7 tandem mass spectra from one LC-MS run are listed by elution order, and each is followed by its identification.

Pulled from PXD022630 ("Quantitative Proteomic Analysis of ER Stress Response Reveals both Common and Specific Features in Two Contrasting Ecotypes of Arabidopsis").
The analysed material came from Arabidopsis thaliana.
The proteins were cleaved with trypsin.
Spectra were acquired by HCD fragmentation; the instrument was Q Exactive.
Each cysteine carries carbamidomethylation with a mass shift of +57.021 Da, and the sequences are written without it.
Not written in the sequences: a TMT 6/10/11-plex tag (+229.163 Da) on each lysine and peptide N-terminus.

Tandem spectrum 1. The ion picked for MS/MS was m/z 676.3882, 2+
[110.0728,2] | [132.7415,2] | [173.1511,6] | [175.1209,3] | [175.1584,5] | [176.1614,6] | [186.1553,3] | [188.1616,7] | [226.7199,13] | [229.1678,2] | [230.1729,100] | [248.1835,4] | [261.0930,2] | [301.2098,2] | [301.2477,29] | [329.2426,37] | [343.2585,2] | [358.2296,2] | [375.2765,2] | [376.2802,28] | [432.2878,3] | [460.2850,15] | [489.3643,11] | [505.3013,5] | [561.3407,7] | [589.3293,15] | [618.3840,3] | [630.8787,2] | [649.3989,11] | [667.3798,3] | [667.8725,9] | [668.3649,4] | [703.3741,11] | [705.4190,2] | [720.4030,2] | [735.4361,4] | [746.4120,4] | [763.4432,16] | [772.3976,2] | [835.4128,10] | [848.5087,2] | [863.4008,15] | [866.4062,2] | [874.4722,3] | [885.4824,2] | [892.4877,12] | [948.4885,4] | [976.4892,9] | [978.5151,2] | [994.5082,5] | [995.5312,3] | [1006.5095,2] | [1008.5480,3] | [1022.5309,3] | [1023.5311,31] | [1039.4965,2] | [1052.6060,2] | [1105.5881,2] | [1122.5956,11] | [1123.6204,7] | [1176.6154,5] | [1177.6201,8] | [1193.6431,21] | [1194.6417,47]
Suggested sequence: VMENCLK (very high)
Assigned peaks:
[110.0728,2] (?) | [132.7415,2] (?) | [173.1511,6] (?) | [175.1209,3] (?) | [175.1584,5] (?) | [176.1614,6] (?) | [186.1553,3] (?) | [188.1616,7] (?) | [226.7199,13] (?) | [229.1678,2] (?) | [230.1729,100] (cleaved tag) | [248.1835,4] (?) | [261.0930,2] (internal ME) | [301.2098,2] (?) | [301.2477,29] (a1) | [329.2426,37] (b1) | [343.2585,2] (?) | [358.2296,2] (?) | [375.2765,2] (?) | [376.2802,28] (y1) | [432.2878,3] (a2) | [460.2850,15] (b2) | [489.3643,11] (y2) | [505.3013,5] (?) | [561.3407,7] (?) | [589.3293,15] (b3) | [618.3840,3] (?) | [630.8787,2] (?) | [649.3989,11] (y3) | [667.3798,3] (prec-H2O^2+) | [667.8725,9] (prec-NH3^2+) | [668.3649,4] (prec-NH3^2+ isotope) | [703.3741,11] (b4) | [705.4190,2] (?) | [720.4030,2] (?) | [735.4361,4] (?) | [746.4120,4] (y4-NH3) | [763.4432,16] (y4) | [772.3976,2] (?) | [835.4128,10] (a5) | [848.5087,2] (?) | [863.4008,15] (b5) | [866.4062,2] (?) | [874.4722,3] (y5-H2O) | [885.4824,2] (?) | [892.4877,12] (y5) | [948.4885,4] (a6) | [976.4892,9] (b6) | [978.5151,2] (?) | [994.5082,5] (?) | [995.5312,3] (?) | [1006.5095,2] (y6-NH3) | [1008.5480,3] (?) | [1022.5309,3] (?) | [1023.5311,31] (y6) | [1039.4965,2] (?) | [1052.6060,2] (?) | [1105.5881,2] (?) | [1122.5956,11] (?) | [1123.6204,7] (?) | [1176.6154,5] (?) | [1177.6201,8] (?) | [1193.6431,21] (?) | [1194.6417,47] (?)

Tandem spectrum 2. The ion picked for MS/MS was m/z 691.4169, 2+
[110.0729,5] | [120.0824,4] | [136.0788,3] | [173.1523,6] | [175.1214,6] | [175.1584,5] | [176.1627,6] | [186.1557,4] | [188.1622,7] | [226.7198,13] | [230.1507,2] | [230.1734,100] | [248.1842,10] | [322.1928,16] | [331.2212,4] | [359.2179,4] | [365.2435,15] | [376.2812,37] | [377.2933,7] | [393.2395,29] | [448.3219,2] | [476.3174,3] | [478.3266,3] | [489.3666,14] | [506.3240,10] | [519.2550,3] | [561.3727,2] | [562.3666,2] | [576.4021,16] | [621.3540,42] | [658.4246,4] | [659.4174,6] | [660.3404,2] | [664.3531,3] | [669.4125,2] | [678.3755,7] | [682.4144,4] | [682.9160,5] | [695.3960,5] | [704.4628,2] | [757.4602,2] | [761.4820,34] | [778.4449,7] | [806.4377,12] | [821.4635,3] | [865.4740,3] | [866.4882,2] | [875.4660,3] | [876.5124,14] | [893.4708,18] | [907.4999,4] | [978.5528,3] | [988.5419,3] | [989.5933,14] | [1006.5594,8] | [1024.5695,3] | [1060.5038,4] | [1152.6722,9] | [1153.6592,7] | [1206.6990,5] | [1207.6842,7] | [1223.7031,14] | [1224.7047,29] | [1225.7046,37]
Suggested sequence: YLDGQSIK (very high)
Assigned peaks:
[110.0729,5] (?) | [120.0824,4] (?) | [136.0788,3] (Y immonium) | [173.1523,6] (?) | [175.1214,6] (?) | [175.1584,5] (?) | [176.1627,6] (?) | [186.1557,4] (?) | [188.1622,7] (?) | [226.7198,13] (?) | [230.1507,2] (?) | [230.1734,100] (cleaved tag) | [248.1842,10] (?) | [322.1928,16] (?) | [331.2212,4] (?) | [359.2179,4] (?) | [365.2435,15] (a1) | [376.2812,37] (y1) | [377.2933,7] (?) | [393.2395,29] (b1) | [448.3219,2] (?) | [476.3174,3] (?) | [478.3266,3] (a2) | [489.3666,14] (y2) | [506.3240,10] (b2) | [519.2550,3] (?) | [561.3727,2] (?) | [562.3666,2] (?) | [576.4021,16] (y3) | [621.3540,42] (b3) | [658.4246,4] (?) | [659.4174,6] (?) | [660.3404,2] (?) | [664.3531,3] (?) | [669.4125,2] (?) | [678.3755,7] (b4) | [682.4144,4] (prec-H2O^2+) | [682.9160,5] (prec-H2O^2+ isotope) | [695.3960,5] (?) | [704.4628,2] (y4) | [757.4602,2] (?) | [761.4820,34] (y5) | [778.4449,7] (a5) | [806.4377,12] (b5) | [821.4635,3] (?) | [865.4740,3] (a6) | [866.4882,2] (a6 isotope) | [875.4660,3] (b6-H2O) | [876.5124,14] (y6) | [893.4708,18] (b6) | [907.4999,4] (?) | [978.5528,3] (a7) | [988.5419,3] (b7-H2O) | [989.5933,14] (y7) | [1006.5594,8] (b7) | [1024.5695,3] (?) | [1060.5038,4] (?) | [1152.6722,9] (?) | [1153.6592,7] (?) | [1206.6990,5] (?) | [1207.6842,7] (?) | [1223.7031,14] (?) | [1224.7047,29] (?) | [1225.7046,37] (?)

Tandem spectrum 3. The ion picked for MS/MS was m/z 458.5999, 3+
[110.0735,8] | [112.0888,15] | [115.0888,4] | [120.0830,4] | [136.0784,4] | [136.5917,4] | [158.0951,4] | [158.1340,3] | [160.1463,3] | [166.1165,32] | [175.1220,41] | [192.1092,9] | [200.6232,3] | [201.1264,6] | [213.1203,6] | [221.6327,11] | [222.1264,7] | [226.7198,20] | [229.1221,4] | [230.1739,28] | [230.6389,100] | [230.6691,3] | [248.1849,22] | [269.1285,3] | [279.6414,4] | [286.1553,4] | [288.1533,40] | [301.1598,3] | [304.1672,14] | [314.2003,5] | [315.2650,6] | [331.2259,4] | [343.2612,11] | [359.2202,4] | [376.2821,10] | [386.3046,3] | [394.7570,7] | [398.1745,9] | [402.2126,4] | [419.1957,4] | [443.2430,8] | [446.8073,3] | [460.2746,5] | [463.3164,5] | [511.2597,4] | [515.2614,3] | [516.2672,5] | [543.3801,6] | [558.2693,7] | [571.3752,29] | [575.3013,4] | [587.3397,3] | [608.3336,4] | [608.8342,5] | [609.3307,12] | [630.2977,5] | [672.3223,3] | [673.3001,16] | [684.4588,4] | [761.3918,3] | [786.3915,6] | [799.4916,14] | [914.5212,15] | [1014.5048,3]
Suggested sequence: LDILDDERR (very high)
Assigned peaks:
[110.0735,8] (?) | [112.0888,15] (R-NH3 immonium) | [115.0888,4] (?) | [120.0830,4] (?) | [136.0784,4] (?) | [136.5917,4] (?) | [158.0951,4] (y1-NH3) | [158.1340,3] (?) | [160.1463,3] (?) | [166.1165,32] (y2^2+) | [175.1220,41] (y1) | [192.1092,9] (?) | [200.6232,3] (?) | [201.1264,6] (internal DI-CO) | [213.1203,6] (?) | [221.6327,11] (y3-H2O^2+) | [222.1264,7] (y3-NH3^2+) | [226.7198,20] (?) | [229.1221,4] (internal DI) | [230.1739,28] (cleaved tag) | [230.6389,100] (y3^2+) | [230.6691,3] (?) | [248.1849,22] (?) | [269.1285,3] (?) | [279.6414,4] (y4-NH3^2+) | [286.1553,4] (internal ER) | [288.1533,40] (y4^2+) | [301.1598,3] (?) | [304.1672,14] (?) | [314.2003,5] (y2-NH3) | [315.2650,6] (a1) | [331.2259,4] (y2) | [343.2612,11] (b1) | [359.2202,4] (?) | [376.2821,10] (?) | [386.3046,3] (?) | [394.7570,7] (?) | [398.1745,9] (?) | [402.2126,4] (y6^2+) | [419.1957,4] (?) | [443.2430,8] (y3-NH3) | [446.8073,3] (?) | [460.2746,5] (y3) | [463.3164,5] (?) | [511.2597,4] (?) | [515.2614,3] (?) | [516.2672,5] (y8^2+) | [543.3801,6] (a3) | [558.2693,7] (y4-NH3) | [571.3752,29] (b3) | [575.3013,4] (y4) | [587.3397,3] (?) | [608.3336,4] (?) | [608.8342,5] (?) | [609.3307,12] (?) | [630.2977,5] (?) | [672.3223,3] (y5-H2O) | [673.3001,16] (y5-NH3) | [684.4588,4] (b4) | [761.3918,3] (?) | [786.3915,6] (y6-NH3) | [799.4916,14] (b5) | [914.5212,15] (b6) | [1014.5048,3] (y8-NH3)

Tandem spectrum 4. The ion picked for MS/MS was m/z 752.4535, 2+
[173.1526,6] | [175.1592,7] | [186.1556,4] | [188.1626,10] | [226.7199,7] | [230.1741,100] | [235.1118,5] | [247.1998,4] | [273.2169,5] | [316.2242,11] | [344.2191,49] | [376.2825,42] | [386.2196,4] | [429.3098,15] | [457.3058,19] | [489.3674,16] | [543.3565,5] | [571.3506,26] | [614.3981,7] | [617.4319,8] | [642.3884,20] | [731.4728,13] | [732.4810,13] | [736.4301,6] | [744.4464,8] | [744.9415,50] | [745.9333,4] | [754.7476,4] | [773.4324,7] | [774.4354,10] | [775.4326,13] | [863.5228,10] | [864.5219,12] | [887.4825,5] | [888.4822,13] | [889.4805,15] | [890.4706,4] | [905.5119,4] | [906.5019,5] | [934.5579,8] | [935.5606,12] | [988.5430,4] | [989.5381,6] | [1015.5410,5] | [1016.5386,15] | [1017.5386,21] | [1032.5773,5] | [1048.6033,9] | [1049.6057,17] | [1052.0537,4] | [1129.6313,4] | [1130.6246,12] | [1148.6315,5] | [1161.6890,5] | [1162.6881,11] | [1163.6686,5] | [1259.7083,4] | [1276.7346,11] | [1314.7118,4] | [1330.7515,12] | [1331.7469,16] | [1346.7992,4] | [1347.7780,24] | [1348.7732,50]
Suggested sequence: NLNAMNQLK (very high)
Assigned peaks:
[173.1526,6] (?) | [175.1592,7] (?) | [186.1556,4] (?) | [188.1626,10] (?) | [226.7199,7] (?) | [230.1741,100] (cleaved tag) | [235.1118,5] (?) | [247.1998,4] (?) | [273.2169,5] (?) | [316.2242,11] (a1) | [344.2191,49] (b1) | [376.2825,42] (y1) | [386.2196,4] (?) | [429.3098,15] (a2) | [457.3058,19] (b2) | [489.3674,16] (y2) | [543.3565,5] (a3) | [571.3506,26] (b3) | [614.3981,7] (a4) | [617.4319,8] (y3) | [642.3884,20] (b4) | [731.4728,13] (y4) | [732.4810,13] (?) | [736.4301,6] (?) | [744.4464,8] (?) | [744.9415,50] (?) | [745.9333,4] (?) | [754.7476,4] (?) | [773.4324,7] (b5) | [774.4354,10] (?) | [775.4326,13] (?) | [863.5228,10] (?) | [864.5219,12] (?) | [887.4825,5] (b6) | [888.4822,13] (?) | [889.4805,15] (?) | [890.4706,4] (?) | [905.5119,4] (?) | [906.5019,5] (?) | [934.5579,8] (?) | [935.5606,12] (?) | [988.5430,4] (?) | [989.5381,6] (?) | [1015.5410,5] (b7) | [1016.5386,15] (?) | [1017.5386,21] (?) | [1032.5773,5] (?) | [1048.6033,9] (?) | [1049.6057,17] (?) | [1052.0537,4] (?) | [1129.6313,4] (?) | [1130.6246,12] (?) | [1148.6315,5] (?) | [1161.6890,5] (?) | [1162.6881,11] (?) | [1163.6686,5] (?) | [1259.7083,4] (?) | [1276.7346,11] (?) | [1314.7118,4] (?) | [1330.7515,12] (?) | [1331.7469,16] (?) | [1346.7992,4] (?) | [1347.7780,24] (?) | [1348.7732,50] (?)

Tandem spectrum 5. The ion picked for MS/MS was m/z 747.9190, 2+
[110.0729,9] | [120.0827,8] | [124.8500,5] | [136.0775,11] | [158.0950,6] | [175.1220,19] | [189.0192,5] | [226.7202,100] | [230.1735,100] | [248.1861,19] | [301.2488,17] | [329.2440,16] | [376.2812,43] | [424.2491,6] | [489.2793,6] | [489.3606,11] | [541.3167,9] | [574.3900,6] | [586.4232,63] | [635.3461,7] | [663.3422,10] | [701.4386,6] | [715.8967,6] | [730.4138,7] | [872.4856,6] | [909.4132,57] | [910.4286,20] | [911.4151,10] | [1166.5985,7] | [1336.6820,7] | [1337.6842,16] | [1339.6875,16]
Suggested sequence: VCSSMDPLK (very high)
Assigned peaks:
[110.0729,9] (?) | [120.0827,8] (?) | [124.8500,5] (?) | [136.0775,11] (?) | [158.0950,6] (?) | [175.1220,19] (?) | [189.0192,5] (?) | [226.7202,100] (?) | [230.1735,100] (cleaved tag) | [248.1861,19] (?) | [301.2488,17] (a1) | [329.2440,16] (b1) | [376.2812,43] (y1) | [424.2491,6] (?) | [489.2793,6] (b2) | [489.3606,11] (y2) | [541.3167,9] (?) | [574.3900,6] (?) | [586.4232,63] (y3) | [635.3461,7] (a4) | [663.3422,10] (b4) | [701.4386,6] (y4) | [715.8967,6] (?) | [730.4138,7] (?) | [872.4856,6] (?) | [909.4132,57] (b6) | [910.4286,20] (b6 isotope) | [911.4151,10] (?) | [1166.5985,7] (y8) | [1336.6820,7] (?) | [1337.6842,16] (?) | [1339.6875,16] (?)

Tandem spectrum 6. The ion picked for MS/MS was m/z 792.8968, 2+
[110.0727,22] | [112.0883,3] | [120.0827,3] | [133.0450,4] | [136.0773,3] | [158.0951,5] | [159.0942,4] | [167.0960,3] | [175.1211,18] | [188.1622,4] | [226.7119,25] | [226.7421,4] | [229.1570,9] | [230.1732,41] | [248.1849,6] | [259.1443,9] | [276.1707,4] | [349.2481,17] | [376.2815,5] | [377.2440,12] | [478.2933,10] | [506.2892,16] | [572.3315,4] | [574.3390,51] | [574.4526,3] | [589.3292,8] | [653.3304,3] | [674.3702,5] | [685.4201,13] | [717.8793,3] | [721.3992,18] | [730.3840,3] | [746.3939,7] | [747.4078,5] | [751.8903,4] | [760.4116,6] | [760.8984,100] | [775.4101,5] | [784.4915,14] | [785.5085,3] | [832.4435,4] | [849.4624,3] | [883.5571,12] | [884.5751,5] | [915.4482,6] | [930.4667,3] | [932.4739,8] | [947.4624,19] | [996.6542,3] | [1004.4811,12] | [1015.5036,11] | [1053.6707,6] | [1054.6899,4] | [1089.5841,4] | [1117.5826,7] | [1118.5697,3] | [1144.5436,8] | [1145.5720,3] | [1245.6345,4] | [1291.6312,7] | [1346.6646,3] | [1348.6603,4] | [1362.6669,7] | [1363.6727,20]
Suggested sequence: FEM[Oxidation]WGDGLQTR (very high)
Assigned peaks:
[110.0727,22] (?) | [112.0883,3] (R-NH3 immonium) | [120.0827,3] (F immonium) | [133.0450,4] (?) | [136.0773,3] (?) | [158.0951,5] (y1-NH3) | [159.0942,4] (W immonium) | [167.0960,3] (?) | [175.1211,18] (y1) | [188.1622,4] (?) | [226.7119,25] (?) | [226.7421,4] (?) | [229.1570,9] (?) | [230.1732,41] (cleaved tag) | [248.1849,6] (?) | [259.1443,9] (y2-NH3) | [276.1707,4] (y2) | [349.2481,17] (a1) | [376.2815,5] (?) | [377.2440,12] (b1) | [478.2933,10] (a2) | [506.2892,16] (b2) | [572.3315,4] (?) | [574.3390,51] (y5) | [574.4526,3] (?) | [589.3292,8] (b3-CH4SO) | [653.3304,3] (b3) | [674.3702,5] (?) | [685.4201,13] (?) | [717.8793,3] (?) | [721.3992,18] (?) | [730.3840,3] (?) | [746.3939,7] (y7) | [747.4078,5] (y7 isotope) | [751.8903,4] (?) | [760.4116,6] (?) | [760.8984,100] (prec-CH4SO^2+) | [775.4101,5] (b4-CH4SO) | [784.4915,14] (?) | [785.5085,3] (?) | [832.4435,4] (b5-CH4SO) | [849.4624,3] (?) | [883.5571,12] (?) | [884.5751,5] (?) | [915.4482,6] (y8-NH3) | [930.4667,3] (?) | [932.4739,8] (y8) | [947.4624,19] (b6-CH4SO) | [996.6542,3] (?) | [1004.4811,12] (b7-CH4SO) | [1015.5036,11] (y9-CH4SO) | [1053.6707,6] (?) | [1054.6899,4] (?) | [1089.5841,4] (?) | [1117.5826,7] (b8-CH4SO) | [1118.5697,3] (b8-CH4SO isotope) | [1144.5436,8] (y10-CH4SO) | [1145.5720,3] (?) | [1245.6345,4] (b9-CH4SO) | [1291.6312,7] (?) | [1346.6646,3] (b10-CH4SO) | [1348.6603,4] (?) | [1362.6669,7] (?) | [1363.6727,20] (?)

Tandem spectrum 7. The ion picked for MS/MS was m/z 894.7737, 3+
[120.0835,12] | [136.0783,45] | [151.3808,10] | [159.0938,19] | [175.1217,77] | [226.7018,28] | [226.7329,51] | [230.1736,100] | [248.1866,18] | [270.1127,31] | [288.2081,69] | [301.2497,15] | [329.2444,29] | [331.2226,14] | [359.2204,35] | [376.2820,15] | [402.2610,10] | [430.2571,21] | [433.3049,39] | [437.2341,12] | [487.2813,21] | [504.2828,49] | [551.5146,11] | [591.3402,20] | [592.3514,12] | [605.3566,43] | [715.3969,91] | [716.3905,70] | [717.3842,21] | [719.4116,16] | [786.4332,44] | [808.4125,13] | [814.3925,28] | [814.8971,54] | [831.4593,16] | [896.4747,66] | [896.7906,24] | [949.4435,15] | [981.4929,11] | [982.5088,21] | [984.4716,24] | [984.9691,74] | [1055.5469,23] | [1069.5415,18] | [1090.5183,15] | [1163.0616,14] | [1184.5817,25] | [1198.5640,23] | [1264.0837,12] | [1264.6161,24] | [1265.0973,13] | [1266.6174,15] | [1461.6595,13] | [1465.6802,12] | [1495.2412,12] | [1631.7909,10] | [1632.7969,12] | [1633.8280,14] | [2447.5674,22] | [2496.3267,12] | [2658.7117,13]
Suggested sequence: EAGLDAPGDYYGGWERPDSELR (high)
Assigned peaks:
[120.0835,12] (?) | [136.0783,45] (Y immonium) | [151.3808,10] (?) | [159.0938,19] (W immonium) | [175.1217,77] (y1) | [226.7018,28] (?) | [226.7329,51] (?) | [230.1736,100] (cleaved tag) | [248.1866,18] (?) | [270.1127,31] (internal PGD) | [288.2081,69] (y2) | [301.2497,15] (?) | [329.2444,29] (?) | [331.2226,14] (a1) | [359.2204,35] (b1) | [376.2820,15] (?) | [402.2610,10] (a2) | [430.2571,21] (b2) | [433.3049,39] (?) | [437.2341,12] (?) | [487.2813,21] (b3) | [504.2828,49] (y4) | [551.5146,11] (?) | [591.3402,20] (?) | [592.3514,12] (?) | [605.3566,43] (?) | [715.3969,91] (b5) | [716.3905,70] (b5 isotope) | [717.3842,21] (b5 2nd isotope) | [719.4116,16] (?) | [786.4332,44] (b6) | [808.4125,13] (?) | [814.3925,28] (y13^2+) | [814.8971,54] (y13^2+ isotope) | [831.4593,16] (?) | [896.4747,66] (?) | [896.7906,24] (?) | [949.4435,15] (?) | [981.4929,11] (?) | [982.5088,21] (?) | [984.4716,24] (y17^2+) | [984.9691,74] (?) | [1055.5469,23] (b9) | [1069.5415,18] (?) | [1090.5183,15] (?) | [1163.0616,14] (?) | [1184.5817,25] (?) | [1198.5640,23] (?) | [1264.0837,12] (?) | [1264.6161,24] (?) | [1265.0973,13] (?) | [1266.6174,15] (?) | [1461.6595,13] (?) | [1465.6802,12] (?) | [1495.2412,12] (?) | [1631.7909,10] (?) | [1632.7969,12] (?) | [1633.8280,14] (?) | [2447.5674,22] (?) | [2496.3267,12] (?) | [2658.7117,13] (?)